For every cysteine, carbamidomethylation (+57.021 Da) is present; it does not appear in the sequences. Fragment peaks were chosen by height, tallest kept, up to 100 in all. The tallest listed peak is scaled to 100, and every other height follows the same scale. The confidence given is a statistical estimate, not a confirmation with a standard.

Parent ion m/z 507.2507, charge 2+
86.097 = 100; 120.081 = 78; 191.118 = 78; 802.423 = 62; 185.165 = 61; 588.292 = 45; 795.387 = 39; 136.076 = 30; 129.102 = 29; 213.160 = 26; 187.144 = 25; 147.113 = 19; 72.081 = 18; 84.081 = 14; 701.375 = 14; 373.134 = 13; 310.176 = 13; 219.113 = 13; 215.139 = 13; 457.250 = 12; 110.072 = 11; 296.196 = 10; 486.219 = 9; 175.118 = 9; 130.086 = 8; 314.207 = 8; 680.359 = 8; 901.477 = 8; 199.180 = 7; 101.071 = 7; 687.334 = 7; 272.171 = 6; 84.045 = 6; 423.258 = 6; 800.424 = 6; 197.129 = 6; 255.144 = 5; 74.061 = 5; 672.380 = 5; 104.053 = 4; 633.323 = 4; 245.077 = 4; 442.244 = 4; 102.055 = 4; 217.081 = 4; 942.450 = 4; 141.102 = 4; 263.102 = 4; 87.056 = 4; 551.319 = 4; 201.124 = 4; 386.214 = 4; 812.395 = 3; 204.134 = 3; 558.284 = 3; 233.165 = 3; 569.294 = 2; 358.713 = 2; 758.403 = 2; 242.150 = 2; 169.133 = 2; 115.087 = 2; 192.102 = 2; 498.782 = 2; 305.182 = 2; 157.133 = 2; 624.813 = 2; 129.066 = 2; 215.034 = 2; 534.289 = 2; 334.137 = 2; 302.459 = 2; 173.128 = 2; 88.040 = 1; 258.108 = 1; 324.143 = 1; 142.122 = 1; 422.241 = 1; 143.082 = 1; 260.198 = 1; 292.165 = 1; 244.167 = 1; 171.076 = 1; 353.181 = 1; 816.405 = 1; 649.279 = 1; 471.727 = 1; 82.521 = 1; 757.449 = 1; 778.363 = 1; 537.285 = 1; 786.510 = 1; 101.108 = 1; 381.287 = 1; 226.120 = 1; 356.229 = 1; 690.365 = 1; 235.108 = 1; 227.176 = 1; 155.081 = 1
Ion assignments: y1 +K (147.11), y2 +Y (310.18), y3 +L (423.26), y4 +Q (551.32), y5 +E (680.36), y6 +D (795.39), y7 +F (942.45), y7^2 (471.73), b2 +AF (219.11), b3 +D (334.14), y1-H2O (129.10), y1-NH3 (130.09), y2-H2O (292.17), y4-NH3 (534.29), y6-NH3 (778.36), a2 (191.12), internal-DE-CO (217.08), internal-FD-CO (235.11), internal-QL (242.15), internal-DE (245.08), internal-EQ (258.11), internal-FD (263.10), internal-DEQ (373.13), internal-DEQL (486.22), Imm-E-H2O (84.05), Imm-K-NH3 (84.08), Imm-L/I (86.10), Imm-D (88.04), Imm-Q (101.07), Imm-K (101.11), Imm-E (102.06), Imm-F (120.08), Imm-Y (136.08)
Plausible peptides:
- AFDEQLYK (very high)
Molecular formula: C47H68N10O15
Calculated monoisotopic mass: 1012.4866 Da
Error: +0.3 ppm
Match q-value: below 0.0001
Organism: Nasonia vitripennis
Order not shown by the fragments: none
Probable co-eluting peptide: IVTIMANPR, charge 2, m/z 507.79; its peaks: y1 (175.12), b2 (213.16), y2 (272.17), b3 (314.21), y3 (386.21), y4 (457.25), y5 (588.29), y6 (701.38), y7 (802.42)

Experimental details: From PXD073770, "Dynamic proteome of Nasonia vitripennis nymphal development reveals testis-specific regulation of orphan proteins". The material is from Nasonia vitripennis. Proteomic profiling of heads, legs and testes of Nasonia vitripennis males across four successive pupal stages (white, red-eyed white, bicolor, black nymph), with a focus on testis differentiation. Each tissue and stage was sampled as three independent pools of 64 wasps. Proteolysis was carried out with trypsin. Recorded on Q Exactive HF.